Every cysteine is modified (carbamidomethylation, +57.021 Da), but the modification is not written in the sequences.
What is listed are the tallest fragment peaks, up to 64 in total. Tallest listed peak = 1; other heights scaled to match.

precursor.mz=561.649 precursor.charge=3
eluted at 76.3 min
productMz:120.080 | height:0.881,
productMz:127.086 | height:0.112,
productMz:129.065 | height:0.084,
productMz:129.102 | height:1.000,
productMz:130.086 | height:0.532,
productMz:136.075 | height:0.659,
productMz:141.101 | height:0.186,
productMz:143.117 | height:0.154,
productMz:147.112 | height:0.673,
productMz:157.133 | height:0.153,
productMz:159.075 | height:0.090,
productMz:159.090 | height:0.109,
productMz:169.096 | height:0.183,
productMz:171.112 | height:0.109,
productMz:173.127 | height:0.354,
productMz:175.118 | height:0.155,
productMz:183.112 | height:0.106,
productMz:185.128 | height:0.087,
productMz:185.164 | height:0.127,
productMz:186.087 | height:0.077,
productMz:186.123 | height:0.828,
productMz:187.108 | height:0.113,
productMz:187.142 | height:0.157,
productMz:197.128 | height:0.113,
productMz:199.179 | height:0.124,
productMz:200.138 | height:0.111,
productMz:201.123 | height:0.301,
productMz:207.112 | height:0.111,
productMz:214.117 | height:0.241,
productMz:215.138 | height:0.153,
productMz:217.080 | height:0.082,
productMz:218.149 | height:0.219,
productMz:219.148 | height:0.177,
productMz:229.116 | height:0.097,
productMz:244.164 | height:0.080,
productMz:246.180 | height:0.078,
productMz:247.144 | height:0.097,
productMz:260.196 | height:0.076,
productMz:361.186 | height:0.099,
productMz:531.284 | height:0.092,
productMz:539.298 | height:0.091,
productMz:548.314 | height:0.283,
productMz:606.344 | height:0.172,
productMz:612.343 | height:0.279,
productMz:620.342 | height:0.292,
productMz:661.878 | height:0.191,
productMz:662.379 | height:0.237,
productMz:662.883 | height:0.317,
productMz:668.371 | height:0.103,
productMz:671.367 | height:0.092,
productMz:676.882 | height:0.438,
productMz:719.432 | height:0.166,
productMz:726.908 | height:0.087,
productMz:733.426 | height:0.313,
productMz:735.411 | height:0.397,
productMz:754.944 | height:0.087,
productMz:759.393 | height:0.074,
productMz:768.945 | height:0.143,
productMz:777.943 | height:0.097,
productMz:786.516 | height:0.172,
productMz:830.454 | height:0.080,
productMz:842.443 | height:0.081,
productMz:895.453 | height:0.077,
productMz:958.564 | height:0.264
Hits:
* NVFVGAHGN[Deamidated]SIRALVK (prob. 95%)
PTMs: deamidation on N9
Explained intensity: 47%
Precursor neutral mass: 1681.925 Da
Residues the ladder does not order: N1-V2, G5-A6, G8-N9, S10-L14
Peak labels: 129.102 -> y1-H2O | 120.080 -> F immonium | 186.123 -> a2 | 147.112 -> y1 | 130.086 -> y1-NH3 | 735.411 -> y14 2+ | 662.883 -> y13 2+ iso2 | 548.314 -> y10 2+ | 612.343 -> y12 2+ | 958.564 -> y9 | 214.117 -> b2 | 662.379 -> y13 2+ iso1 | 661.878 -> y13 2+ | 786.516 -> y7 | 361.186 -> b3 | 246.180 -> y2

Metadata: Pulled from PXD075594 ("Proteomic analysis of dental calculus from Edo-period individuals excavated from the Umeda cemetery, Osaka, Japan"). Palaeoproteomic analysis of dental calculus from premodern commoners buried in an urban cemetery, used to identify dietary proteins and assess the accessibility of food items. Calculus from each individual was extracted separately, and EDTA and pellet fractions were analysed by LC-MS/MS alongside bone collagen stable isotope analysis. Recorded for this sample: organism: Homo sapiens; material: dental calculus (archaeological). Protease: trypsin. Measured on Q Exactive Plus (HCD).